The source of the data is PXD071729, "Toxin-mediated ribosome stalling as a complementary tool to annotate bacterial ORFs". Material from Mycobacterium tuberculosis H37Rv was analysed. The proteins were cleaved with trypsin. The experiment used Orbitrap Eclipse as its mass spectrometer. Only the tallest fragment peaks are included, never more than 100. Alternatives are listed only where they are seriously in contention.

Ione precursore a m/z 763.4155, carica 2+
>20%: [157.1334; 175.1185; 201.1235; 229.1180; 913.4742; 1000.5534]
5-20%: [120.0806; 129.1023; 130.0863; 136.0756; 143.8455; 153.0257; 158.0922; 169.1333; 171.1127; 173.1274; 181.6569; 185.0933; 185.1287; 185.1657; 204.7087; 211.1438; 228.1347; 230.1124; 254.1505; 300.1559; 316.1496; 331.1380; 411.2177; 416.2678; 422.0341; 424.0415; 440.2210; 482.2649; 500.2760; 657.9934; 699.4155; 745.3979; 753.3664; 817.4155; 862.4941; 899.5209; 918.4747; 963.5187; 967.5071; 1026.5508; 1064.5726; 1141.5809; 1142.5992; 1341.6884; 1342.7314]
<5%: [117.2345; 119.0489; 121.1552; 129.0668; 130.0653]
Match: AISLDLPAQAEELR
Match confidence: 0.90
Modifications: none
Chemical formula: C66H112N18O23
Cleavages seen: 6 of 13
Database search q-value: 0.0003
Peak identities:
a2	157.1334
y1-NH3	158.0922
y1	175.1185
b2	185.1287
b3-H2O	254.1505
int SLD	316.1496
b5-H2O	482.2649
b5	500.2760
y6	745.3979
y8	913.4742
b10-NH3	963.5187
y9	1026.5508
y10	1141.5809
y12	1341.6884